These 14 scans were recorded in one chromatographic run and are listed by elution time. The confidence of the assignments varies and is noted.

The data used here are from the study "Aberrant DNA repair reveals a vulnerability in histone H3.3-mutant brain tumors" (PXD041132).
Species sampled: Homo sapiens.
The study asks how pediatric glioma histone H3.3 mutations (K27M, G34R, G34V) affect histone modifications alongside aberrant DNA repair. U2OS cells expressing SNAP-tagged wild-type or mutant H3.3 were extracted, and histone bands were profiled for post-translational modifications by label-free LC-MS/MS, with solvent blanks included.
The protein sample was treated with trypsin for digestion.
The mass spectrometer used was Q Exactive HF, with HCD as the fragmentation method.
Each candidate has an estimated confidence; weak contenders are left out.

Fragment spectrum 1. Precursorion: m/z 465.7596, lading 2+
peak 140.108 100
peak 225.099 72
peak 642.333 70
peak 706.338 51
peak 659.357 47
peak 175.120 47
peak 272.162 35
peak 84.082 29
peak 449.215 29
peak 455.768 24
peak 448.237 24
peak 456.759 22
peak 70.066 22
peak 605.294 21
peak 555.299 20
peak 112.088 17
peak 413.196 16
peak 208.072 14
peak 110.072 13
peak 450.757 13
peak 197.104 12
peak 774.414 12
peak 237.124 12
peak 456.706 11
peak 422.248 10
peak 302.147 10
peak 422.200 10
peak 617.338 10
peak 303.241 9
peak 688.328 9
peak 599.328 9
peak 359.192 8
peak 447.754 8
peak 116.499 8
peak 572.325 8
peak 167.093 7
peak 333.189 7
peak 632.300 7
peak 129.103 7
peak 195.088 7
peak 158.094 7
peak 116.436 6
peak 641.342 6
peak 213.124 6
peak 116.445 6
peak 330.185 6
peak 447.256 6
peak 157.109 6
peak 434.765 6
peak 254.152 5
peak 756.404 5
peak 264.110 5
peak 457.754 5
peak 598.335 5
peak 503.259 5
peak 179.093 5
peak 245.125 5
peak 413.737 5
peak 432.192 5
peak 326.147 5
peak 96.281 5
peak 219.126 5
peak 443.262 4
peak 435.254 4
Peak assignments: y1+ at 175.12 | y5+ at 572.33 | y6++ at 330.19 | y7++ at 422.25 | b2+ at 272.16 | b3+ at 359.19 | b6+ at 659.36 | b7+ at 756.40 | y1-H2O+ at 157.11 | y1-NH3+ at 158.09 | y5-NH3+ at 555.30 | y7-NH3++ at 413.74 | b2-H2O+ at 254.15 | b6-H2O+ at 641.34 | b6-NH3+ at 642.33 | precursor-H2O++ at 456.76 | imm P at 70.07 | imm R-NH3 at 112.09
Interpretation: SK[Propionyl]SGSRPR
ID confidence: 90%
Molecular formula: C37H67N15O13 | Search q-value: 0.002 | Neutral mass: 929.505 Da | Order not fixed by the main ion series: G4-R6

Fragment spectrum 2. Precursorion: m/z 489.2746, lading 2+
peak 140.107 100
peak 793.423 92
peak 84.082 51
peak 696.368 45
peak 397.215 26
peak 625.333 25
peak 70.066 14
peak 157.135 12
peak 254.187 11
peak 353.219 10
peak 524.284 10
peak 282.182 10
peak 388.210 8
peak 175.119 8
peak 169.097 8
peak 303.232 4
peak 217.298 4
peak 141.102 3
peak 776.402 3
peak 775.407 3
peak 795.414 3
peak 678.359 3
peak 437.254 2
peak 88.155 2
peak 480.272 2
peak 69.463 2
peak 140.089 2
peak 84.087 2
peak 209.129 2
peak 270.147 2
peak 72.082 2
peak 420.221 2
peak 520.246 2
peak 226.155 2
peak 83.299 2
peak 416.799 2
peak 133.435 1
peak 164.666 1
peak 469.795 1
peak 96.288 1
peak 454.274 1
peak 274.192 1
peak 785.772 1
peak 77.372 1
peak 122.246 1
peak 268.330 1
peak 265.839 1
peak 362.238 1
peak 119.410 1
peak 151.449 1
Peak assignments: y1+ at 175.12 | y2+ at 274.19 | y3+ at 437.25 | y4+ at 524.28 | y5+ at 625.33 | y6+ at 696.37 | y7+ at 793.42 | y7++ at 397.22 | b2+ at 282.18 | b3+ at 353.22 | y3-NH3+ at 420.22 | y6-H2O+ at 678.36 | y7-H2O+ at 775.41 | y7-NH3+ at 776.40 | y7-H2O++ at 388.21 | a1+ at 157.14 | a2+ at 254.19 | precursor-H2O++ at 480.27 | PA-CO internal at 141.10 | PA internal at 169.10 | PAT internal at 270.15 | PATSY internal at 520.25 | imm P at 70.07 | imm V at 72.08
Interpretation: K[Propionyl]PATSYVR
ID confidence: 80%
Runners-up: [Propionyl]-KPATSYVR (10%)
Neutral mass: 976.535 Da

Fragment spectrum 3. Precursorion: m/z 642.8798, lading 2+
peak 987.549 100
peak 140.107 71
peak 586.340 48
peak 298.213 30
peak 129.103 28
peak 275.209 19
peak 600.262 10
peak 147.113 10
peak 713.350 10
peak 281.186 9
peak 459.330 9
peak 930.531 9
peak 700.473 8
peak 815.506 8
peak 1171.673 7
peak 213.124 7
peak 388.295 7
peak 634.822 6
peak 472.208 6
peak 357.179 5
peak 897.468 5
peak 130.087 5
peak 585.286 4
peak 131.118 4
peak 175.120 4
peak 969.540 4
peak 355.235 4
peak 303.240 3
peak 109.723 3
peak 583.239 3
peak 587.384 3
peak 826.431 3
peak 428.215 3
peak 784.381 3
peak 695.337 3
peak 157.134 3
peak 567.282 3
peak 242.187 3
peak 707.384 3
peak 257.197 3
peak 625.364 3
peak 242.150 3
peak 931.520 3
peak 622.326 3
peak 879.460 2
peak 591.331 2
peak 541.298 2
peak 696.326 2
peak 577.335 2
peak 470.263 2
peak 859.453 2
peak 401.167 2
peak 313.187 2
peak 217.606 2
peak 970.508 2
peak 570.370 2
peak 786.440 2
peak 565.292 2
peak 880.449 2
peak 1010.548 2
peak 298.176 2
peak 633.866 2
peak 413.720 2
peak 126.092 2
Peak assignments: y1+ at 147.11 | y2+ at 275.21 | y3+ at 388.30 | y4+ at 459.33 | y5+ at 587.38 | y6+ at 700.47 | y7+ at 815.51 | y8+ at 930.53 | y9+ at 987.55 | y10+ at 1171.67 | y10++ at 586.34 | b2+ at 298.21 | b3+ at 355.24 | b4+ at 470.26 | b5+ at 585.29 | b7+ at 826.43 | b7++ at 413.72 | b8+ at 897.47 | b9+ at 1010.55 | y1-H2O+ at 129.10 | y1-NH3+ at 130.09 | y2-H2O+ at 257.20 | y9-H2O+ at 969.54 | y10-H2O++ at 577.34 | b2-NH3+ at 281.19 | b5-H2O+ at 567.28 | b8-H2O+ at 879.46 | b8-NH3+ at 880.45 | K[Propionyl]G internal at 242.15 | IK internal at 242.19 | LQA internal at 313.19 | K[Propionyl]GD internal at 357.18 | GDDL internal at 401.17 | DLQA internal at 428.22 | K[Propionyl]GDD internal at 472.21
Interpretation: LK[Propionyl]GDDLQAIKK
ID confidence: 90%
Molecular formula: C57H101N15O18 | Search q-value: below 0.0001 | Neutral mass: 1283.745 Da | Order not fixed by the main ion series: none

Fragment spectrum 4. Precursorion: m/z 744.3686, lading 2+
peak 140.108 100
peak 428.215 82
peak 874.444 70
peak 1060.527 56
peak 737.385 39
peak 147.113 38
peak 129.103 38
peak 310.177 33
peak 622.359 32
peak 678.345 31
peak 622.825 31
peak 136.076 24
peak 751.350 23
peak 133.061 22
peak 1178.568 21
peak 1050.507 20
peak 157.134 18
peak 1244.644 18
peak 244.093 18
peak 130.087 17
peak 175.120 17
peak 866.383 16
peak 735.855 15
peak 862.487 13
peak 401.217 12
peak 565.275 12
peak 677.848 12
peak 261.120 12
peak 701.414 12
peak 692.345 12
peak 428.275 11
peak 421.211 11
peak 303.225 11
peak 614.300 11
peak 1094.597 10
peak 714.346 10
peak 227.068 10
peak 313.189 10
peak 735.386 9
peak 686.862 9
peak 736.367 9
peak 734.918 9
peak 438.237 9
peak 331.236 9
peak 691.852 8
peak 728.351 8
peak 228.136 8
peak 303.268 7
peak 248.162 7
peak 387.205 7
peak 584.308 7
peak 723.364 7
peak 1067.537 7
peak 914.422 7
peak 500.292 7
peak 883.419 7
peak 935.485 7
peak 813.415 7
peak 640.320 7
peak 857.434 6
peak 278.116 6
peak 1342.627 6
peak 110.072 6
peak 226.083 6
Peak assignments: y1+ at 147.11 | y2+ at 310.18 | y3+ at 438.24 | y4+ at 622.36 | y5+ at 737.39 | y6+ at 874.44 | y7+ at 1060.53 | y8+ at 1244.64 | y8++ at 622.83 | y9++ at 686.86 | b2+ at 244.09 | b3+ at 428.22 | b4+ at 614.30 | b5+ at 751.35 | b6+ at 866.38 | b7+ at 1050.51 | b8+ at 1178.57 | y1-H2O+ at 129.10 | y1-NH3+ at 130.09 | y3-NH3+ at 421.21 | y9-H2O++ at 677.85 | y9-NH3++ at 678.35 | b2-H2O+ at 226.08 | b2-NH3+ at 227.07 | a5+ at 723.36 | precursor-NH3++ at 735.86 | QK[Propionyl] internal at 313.19 | HDK[Propionyl]Q internal at 565.28 | imm H at 110.07 | imm Y at 136.08
Interpretation: DQK[Propionyl]WHDK[Propionyl]QYK
ID confidence: 90%
Molecular formula: C68H98N18O20 | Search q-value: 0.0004 | Neutral mass: 1486.723 Da | Order not fixed by the main ion series: none

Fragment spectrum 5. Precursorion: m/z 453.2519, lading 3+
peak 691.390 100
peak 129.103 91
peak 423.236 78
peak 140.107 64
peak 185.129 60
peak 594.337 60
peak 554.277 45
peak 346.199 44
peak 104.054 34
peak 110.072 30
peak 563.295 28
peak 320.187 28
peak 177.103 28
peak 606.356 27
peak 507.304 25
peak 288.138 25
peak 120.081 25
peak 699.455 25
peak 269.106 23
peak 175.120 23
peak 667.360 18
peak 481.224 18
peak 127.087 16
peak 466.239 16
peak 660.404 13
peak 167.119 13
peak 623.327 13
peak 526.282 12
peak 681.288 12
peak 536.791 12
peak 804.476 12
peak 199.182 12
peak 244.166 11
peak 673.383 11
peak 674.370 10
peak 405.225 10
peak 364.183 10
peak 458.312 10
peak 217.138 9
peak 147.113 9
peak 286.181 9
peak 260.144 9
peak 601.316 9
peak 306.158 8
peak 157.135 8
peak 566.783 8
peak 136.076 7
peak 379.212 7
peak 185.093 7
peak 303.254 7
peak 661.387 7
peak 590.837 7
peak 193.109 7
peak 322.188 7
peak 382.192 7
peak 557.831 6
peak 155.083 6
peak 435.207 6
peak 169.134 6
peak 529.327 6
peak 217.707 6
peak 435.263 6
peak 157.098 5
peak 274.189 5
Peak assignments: y1+ at 147.11 | y4+ at 507.30 | y5+ at 594.34 | y6+ at 691.39 | y6++ at 346.20 | y7+ at 804.48 | y9++ at 536.79 | b3+ at 423.24 | b4+ at 554.28 | b5+ at 667.36 | y1-H2O+ at 129.10 | y6-H2O+ at 673.38 | y6-NH3+ at 674.37 | b3-H2O+ at 405.23 | a4+ at 526.28 | PS-CO internal at 157.10 | PS internal at 185.09 | HM internal at 269.11 | K[Propionyl]H internal at 322.19 | HML internal at 382.19 | imm M at 104.05 | imm H at 110.07 | imm F at 120.08
Interpretation: TK[Propionyl]HMLPSGFRK
ID confidence: 85%
Runners-up: another sequence or form (15%)
Molecular formula: C61H100N18O15S | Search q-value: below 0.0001 | Neutral mass: 1356.734 Da | Order not fixed by the main ion series: T1-K2, G8-R10

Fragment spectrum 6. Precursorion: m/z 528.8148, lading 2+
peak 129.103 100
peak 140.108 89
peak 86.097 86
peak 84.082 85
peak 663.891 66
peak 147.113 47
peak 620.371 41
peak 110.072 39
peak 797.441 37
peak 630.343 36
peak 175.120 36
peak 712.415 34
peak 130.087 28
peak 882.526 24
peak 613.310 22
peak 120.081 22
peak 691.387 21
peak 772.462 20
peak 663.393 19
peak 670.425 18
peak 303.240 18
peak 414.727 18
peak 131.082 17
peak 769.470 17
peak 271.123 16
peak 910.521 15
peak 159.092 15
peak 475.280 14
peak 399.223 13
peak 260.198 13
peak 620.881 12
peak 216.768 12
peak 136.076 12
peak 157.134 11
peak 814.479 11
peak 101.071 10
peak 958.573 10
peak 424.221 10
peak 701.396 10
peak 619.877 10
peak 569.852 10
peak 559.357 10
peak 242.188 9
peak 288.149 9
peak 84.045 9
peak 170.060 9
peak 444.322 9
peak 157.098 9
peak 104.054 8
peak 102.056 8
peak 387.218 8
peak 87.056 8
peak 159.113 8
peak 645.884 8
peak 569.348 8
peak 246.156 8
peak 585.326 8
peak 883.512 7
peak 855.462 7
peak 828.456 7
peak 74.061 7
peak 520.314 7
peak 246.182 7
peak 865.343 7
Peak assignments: y1+ at 147.11 | y2+ at 260.20 | y3+ at 444.32 | y5+ at 670.43 | y6+ at 769.47 | b2+ at 288.15 | b3+ at 387.22 | b5+ at 613.31 | b6+ at 797.44 | b6++ at 399.22 | b7+ at 910.52 | y1-H2O+ at 129.10 | y1-NH3+ at 130.09 | y2-H2O+ at 242.19 | b2-NH3+ at 271.12 | a7+ at 882.53 | imm E-H2O at 84.05 | imm K-NH3 at 84.08 | imm L/I at 86.10 | imm E at 102.06 | imm M at 104.05
Interpretation: MRVPEK[Propionyl]LK
ID confidence: 90%
Molecular formula: C47H85N13O12S | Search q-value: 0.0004 | Neutral mass: 1055.615 Da | Order not fixed by the main ion series: M1-R2, P4-E5

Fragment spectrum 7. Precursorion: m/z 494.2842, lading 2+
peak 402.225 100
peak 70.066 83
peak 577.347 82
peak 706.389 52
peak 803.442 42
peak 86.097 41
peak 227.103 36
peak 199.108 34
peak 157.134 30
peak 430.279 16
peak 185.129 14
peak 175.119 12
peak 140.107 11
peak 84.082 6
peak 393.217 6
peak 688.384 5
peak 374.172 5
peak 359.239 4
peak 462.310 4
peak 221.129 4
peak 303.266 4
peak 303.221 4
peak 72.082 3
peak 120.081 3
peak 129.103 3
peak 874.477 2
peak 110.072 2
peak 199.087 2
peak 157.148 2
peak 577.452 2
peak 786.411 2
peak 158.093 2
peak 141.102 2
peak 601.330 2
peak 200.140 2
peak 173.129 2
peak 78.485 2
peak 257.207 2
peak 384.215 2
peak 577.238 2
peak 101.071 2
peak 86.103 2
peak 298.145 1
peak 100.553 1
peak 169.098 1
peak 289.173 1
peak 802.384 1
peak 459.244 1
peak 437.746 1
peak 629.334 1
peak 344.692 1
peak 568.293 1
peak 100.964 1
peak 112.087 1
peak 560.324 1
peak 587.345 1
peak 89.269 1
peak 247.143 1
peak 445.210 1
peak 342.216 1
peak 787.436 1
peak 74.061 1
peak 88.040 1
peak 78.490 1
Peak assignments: y1+ at 175.12 | y2+ at 359.24 | y3+ at 430.28 | y4+ at 577.35 | y4++ at 289.17 | y5+ at 706.39 | y6+ at 803.44 | y6++ at 402.23 | y7+ at 874.48 | y7++ at 437.75 | b2+ at 185.13 | b6+ at 629.33 | y1-NH3+ at 158.09 | y2-NH3+ at 342.22 | y4-NH3+ at 560.32 | y5-H2O+ at 688.38 | y5-H2O++ at 344.69 | y6-NH3+ at 786.41 | b4-H2O+ at 393.22 | a2+ at 157.13 | AP-CO internal at 141.10 | AP internal at 169.10 | PE-CO internal at 199.11 | PE internal at 227.10 | PEF internal at 374.17 | APEF internal at 445.21 | imm P at 70.07 | imm L/I at 86.10 | imm R-NH3 at 112.09 | imm F at 120.08
Interpretation: LAPEFAK[Propionyl]R
ID confidence: 90%
Molecular formula: C46H74N12O12 | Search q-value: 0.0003 | Neutral mass: 986.554 Da | Order not fixed by the main ion series: none

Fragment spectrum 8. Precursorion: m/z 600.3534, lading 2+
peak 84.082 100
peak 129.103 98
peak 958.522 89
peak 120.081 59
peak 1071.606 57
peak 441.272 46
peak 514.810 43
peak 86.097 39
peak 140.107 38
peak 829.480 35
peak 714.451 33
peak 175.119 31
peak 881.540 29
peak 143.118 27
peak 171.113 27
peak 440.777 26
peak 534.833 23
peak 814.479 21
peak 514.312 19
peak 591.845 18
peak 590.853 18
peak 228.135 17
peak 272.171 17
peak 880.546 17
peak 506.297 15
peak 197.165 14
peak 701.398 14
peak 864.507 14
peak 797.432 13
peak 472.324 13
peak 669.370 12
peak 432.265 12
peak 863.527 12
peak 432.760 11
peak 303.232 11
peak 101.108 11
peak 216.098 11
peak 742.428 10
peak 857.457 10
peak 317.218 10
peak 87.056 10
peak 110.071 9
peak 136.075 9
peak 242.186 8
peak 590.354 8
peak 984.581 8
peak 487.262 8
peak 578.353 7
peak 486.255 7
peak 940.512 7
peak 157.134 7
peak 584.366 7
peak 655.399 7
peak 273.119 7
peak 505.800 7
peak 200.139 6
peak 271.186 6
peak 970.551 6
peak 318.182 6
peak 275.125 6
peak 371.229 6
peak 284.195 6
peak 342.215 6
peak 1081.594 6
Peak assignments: y1+ at 175.12 | y3+ at 472.32 | y5+ at 714.45 | y6+ at 829.48 | y7+ at 958.52 | y8+ at 1071.61 | b2+ at 242.19 | b3+ at 371.23 | b4+ at 486.26 | y2-NH3+ at 342.22 | y7-H2O+ at 940.51 | a1+ at 101.11 | precursor-NH3++ at 591.85 | imm K-NH3 at 84.08 | imm L/I at 86.10
Interpretation: KLEDLELK[Propionyl]R
ID confidence: 90%
Molecular formula: C53H94N14O17 | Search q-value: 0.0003 | Neutral mass: 1198.692 Da | Order not fixed by the main ion series: L5-E6, L7-K8

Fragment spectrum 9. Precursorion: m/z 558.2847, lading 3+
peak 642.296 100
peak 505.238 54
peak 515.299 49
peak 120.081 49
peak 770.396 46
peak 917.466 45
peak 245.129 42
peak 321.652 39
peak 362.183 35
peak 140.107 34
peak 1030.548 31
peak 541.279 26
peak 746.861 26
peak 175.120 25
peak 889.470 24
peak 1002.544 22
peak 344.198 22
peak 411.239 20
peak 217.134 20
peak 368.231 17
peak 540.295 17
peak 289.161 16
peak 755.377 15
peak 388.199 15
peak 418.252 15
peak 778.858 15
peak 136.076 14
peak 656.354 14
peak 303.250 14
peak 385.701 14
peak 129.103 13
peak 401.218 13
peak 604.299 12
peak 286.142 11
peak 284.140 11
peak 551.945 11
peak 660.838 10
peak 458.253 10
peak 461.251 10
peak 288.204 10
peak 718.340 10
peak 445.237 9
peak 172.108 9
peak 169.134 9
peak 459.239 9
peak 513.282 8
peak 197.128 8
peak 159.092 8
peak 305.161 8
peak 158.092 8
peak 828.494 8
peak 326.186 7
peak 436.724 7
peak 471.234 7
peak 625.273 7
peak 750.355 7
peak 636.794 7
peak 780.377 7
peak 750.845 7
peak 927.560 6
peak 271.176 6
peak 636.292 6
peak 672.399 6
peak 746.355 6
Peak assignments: y1+ at 175.12 | y2+ at 289.16 | y4+ at 505.24 | y5+ at 642.30 | y5++ at 321.65 | y6+ at 755.38 | b4+ at 656.35 | b5+ at 770.40 | b5++ at 385.70 | b6+ at 917.47 | b6++ at 459.24 | b7+ at 1030.55 | y1-NH3+ at 158.09 | y5-NH3+ at 625.27 | a6+ at 889.47 | precursor-H2O+++ at 551.95 | imm F at 120.08 | imm W at 159.09
Interpretation: K[Propionyl]RWENFIHSENR isolated at M+1
ID confidence: 70%
Runners-up: another sequence or form (30%)
Neutral mass: 1671.832 Da (M+1 peak)

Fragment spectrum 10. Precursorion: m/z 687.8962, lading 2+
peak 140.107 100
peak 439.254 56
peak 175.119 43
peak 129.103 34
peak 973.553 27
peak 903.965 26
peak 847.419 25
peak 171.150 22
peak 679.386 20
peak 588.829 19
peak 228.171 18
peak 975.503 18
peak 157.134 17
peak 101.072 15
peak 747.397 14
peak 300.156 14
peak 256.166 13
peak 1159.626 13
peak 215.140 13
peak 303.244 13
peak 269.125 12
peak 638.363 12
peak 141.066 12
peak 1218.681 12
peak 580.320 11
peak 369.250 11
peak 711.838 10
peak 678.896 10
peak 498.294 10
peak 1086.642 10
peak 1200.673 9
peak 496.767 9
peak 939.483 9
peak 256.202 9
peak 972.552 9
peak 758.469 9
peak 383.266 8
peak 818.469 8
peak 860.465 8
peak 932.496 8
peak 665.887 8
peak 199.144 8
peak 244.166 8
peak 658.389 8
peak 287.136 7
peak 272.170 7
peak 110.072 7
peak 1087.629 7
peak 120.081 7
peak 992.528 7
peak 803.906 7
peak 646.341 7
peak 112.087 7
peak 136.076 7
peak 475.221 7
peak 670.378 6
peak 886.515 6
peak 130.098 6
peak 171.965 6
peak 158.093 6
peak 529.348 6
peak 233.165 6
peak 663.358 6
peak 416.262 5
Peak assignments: y1+ at 175.12 | y7++ at 439.25 | y8+ at 992.53 | y8++ at 496.77 | y9++ at 588.83 | y10++ at 638.36 | b2+ at 199.14 | b3+ at 383.27 | b4+ at 498.29 | b10+ at 1200.67 | y1-NH3+ at 158.09 | y5-NH3+ at 646.34 | y6-NH3+ at 747.40 | y8-NH3+ at 975.50 | y9-NH3+ at 1159.63 | y9-NH3++ at 580.32 | a2+ at 171.15 | precursor-H2O++ at 678.90 | precursor-NH3++ at 679.39 | TNA-H2O internal at 269.13 | TNA internal at 287.14 | imm R-NH3 at 112.09 | imm F at 120.08
Interpretation: VVK[Propionyl]DITNAFRR
ID confidence: 90%
Molecular formula: C61H103N19O17 | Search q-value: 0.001 | Neutral mass: 1373.778 Da | Order not fixed by the main ion series: I5-R10

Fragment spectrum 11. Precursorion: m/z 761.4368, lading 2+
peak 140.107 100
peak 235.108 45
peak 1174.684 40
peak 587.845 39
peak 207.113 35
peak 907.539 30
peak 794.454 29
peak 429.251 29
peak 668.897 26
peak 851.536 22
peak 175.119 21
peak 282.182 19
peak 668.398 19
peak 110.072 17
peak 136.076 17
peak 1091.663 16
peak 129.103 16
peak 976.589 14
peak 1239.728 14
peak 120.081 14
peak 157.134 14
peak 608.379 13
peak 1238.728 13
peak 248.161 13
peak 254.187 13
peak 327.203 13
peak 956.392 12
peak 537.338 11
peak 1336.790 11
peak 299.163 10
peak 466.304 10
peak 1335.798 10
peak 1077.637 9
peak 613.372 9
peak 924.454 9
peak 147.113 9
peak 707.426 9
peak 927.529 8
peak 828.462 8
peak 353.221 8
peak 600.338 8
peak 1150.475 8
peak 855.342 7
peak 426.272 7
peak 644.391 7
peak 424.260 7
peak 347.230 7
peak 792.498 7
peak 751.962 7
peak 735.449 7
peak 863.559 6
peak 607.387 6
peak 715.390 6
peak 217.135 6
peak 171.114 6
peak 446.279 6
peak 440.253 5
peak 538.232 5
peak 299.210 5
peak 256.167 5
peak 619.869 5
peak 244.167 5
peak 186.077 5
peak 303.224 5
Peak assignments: y1+ at 147.11 | y2+ at 248.16 | y3+ at 347.23 | y5+ at 607.39 | y6+ at 735.45 | y8+ at 976.59 | y9+ at 1077.64 | y10+ at 1174.68 | y10++ at 587.85 | y11++ at 644.39 | b2+ at 235.11 | y1-H2O+ at 129.10 | a2+ at 207.11 | PTGK[Propionyl] internal at 440.25 | imm F at 120.08 | imm Y at 136.08
Interpretation: AYLPTGK[Propionyl]QFLVTK
ID confidence: 90%
Molecular formula: C73H116N16O19 | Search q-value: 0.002 | Neutral mass: 1520.859 Da | Order not fixed by the main ion series: A1-Y2, G6-K7, F9-L10

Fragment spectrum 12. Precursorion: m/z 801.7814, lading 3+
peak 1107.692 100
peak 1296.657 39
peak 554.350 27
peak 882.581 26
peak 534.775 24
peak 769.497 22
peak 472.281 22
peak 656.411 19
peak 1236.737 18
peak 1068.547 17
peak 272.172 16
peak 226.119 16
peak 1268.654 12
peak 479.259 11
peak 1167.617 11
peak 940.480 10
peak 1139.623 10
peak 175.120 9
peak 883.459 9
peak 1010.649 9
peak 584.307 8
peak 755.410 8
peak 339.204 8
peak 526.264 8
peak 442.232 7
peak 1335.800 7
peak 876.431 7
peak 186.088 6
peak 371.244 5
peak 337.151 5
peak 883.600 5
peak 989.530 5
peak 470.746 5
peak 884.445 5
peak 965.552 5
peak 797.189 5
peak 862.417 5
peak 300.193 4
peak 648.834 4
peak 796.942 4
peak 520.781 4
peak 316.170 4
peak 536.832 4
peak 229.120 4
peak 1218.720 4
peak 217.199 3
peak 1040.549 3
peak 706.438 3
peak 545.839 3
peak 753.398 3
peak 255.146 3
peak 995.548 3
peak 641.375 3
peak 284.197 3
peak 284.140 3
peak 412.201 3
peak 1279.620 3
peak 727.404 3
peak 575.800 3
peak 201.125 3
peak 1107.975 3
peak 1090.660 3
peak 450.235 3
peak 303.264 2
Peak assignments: y1+ at 175.12 | y2+ at 272.17 | y3+ at 371.24 | y5+ at 656.41 | y6+ at 769.50 | y7+ at 882.58 | y8+ at 1010.65 | y9+ at 1107.69 | y9++ at 554.35 | y10+ at 1236.74 | y11+ at 1335.80 | b2+ at 316.17 | b5+ at 755.41 | b6+ at 883.46 | b6++ at 442.23 | b7+ at 940.48 | b7++ at 470.75 | b8+ at 1068.55 | b8++ at 534.78 | b9+ at 1167.62 | b9++ at 584.31 | b10+ at 1296.66 | b10++ at 648.83 | y2-NH3+ at 255.15 | y9-NH3+ at 1090.66 | y9-NH3++ at 545.84 | y10-H2O+ at 1218.72 | b8-NH3++ at 526.26 | b9-NH3++ at 575.80 | b10-NH3+ at 1279.62 | a8+ at 1040.55 | a9+ at 1139.62 | a10+ at 1268.65 | QG internal at 186.09 | TV internal at 201.13 | PQ internal at 226.12 | VE internal at 229.12 | PW internal at 284.14 | PQL internal at 339.20 | PWQ internal at 412.20
Interpretation: MK[Propionyl]RPWQGQVEPQLLK[Propionyl]TVPR
ID confidence: 90%
Molecular formula: C109H179N31O28S | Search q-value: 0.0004 | Neutral mass: 2402.322 Da | Order not fixed by the main ion series: M1-K2, R3-W5, K15-T16

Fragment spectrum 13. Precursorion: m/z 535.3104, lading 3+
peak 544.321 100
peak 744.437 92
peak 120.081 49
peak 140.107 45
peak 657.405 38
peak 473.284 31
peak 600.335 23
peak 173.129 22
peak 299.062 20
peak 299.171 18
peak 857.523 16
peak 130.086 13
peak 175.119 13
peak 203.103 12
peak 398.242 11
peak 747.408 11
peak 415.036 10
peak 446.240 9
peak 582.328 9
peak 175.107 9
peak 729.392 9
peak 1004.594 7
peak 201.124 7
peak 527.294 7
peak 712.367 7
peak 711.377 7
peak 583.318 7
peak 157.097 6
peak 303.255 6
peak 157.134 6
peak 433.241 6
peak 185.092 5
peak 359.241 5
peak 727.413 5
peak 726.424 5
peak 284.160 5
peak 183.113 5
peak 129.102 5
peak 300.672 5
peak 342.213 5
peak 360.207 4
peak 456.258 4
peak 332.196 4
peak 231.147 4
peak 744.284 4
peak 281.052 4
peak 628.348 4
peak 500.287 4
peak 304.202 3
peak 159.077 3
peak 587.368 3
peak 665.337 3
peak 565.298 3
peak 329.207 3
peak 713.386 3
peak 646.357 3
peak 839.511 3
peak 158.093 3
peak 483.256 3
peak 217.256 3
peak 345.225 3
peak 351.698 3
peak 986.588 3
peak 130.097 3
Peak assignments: y1+ at 175.12 | y2+ at 359.24 | y3+ at 473.28 | y4+ at 544.32 | y5+ at 657.41 | y5++ at 329.21 | y6+ at 744.44 | y7+ at 857.52 | y8+ at 1004.59 | b2+ at 203.10 | b5+ at 600.34 | b5++ at 300.67 | b6+ at 747.41 | y1-NH3+ at 158.09 | y2-NH3+ at 342.21 | y3-NH3+ at 456.26 | y4-NH3+ at 527.29 | y6-H2O+ at 726.42 | y6-NH3+ at 727.41 | y7-H2O+ at 839.51 | y8-H2O+ at 986.59 | b2-H2O+ at 185.09 | b3-H2O+ at 284.16 | b5-H2O+ at 582.33 | b6-H2O+ at 729.39 | a2+ at 175.11 | TV-CO internal at 173.13 | TV-H2O internal at 183.11 | TV internal at 201.12 | NK[Propionyl] internal at 299.17 | K[Propionyl]F-CO internal at 304.20 | K[Propionyl]F internal at 332.20 | VNK[Propionyl] internal at 398.24 | NK[Propionyl]F internal at 446.24 | imm F at 120.08
Interpretation: TTVNK[Propionyl]FLSLANK[Propionyl]R
ID confidence: 90%
Molecular formula: C72H122N20O21 | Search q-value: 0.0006 | Neutral mass: 1602.909 Da | Order not fixed by the main ion series: V3-K5

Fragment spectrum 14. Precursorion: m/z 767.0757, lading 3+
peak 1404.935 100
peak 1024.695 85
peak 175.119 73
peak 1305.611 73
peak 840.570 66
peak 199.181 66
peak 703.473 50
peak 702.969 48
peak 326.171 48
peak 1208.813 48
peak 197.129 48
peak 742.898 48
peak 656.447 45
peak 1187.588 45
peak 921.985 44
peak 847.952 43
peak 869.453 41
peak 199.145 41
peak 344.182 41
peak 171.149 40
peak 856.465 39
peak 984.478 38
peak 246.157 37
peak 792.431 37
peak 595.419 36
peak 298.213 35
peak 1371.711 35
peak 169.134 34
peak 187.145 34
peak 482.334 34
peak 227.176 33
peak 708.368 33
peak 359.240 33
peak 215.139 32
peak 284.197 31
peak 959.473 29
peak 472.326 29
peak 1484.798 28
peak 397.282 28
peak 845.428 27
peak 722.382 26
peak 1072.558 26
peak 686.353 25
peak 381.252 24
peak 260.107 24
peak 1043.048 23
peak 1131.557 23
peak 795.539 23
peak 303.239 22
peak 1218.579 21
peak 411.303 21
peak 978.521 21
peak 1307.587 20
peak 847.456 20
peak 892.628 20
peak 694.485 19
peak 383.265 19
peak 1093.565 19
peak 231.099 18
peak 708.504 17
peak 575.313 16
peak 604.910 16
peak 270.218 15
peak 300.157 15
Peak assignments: y1+ at 175.12 | y4++ at 326.17 | y5+ at 708.37 | y6+ at 845.43 | y7+ at 959.47 | y8+ at 1072.56 | y9+ at 1187.59 | y10+ at 1371.71 | y10++ at 686.35 | y11+ at 1484.80 | y11++ at 742.90 | y12++ at 792.43 | y13++ at 856.47 | y14++ at 921.99 | y15++ at 978.52 | y16++ at 1043.05 | y17++ at 1093.57 | b2+ at 215.14 | b3+ at 344.18 | y13-H2O++ at 847.46 | y13-NH3++ at 847.95 | b2-H2O+ at 197.13 | a2+ at 187.15 | VLK[Propionyl] internal at 397.28
Interpretation: ITELMQVLK[Propionyl]DLNHGK[Propionyl]YER
ID confidence: 90%
Molecular formula: C102H167N27O31S | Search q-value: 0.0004 | Neutral mass: 2298.205 Da | Order not fixed by the main ion series: K15-E17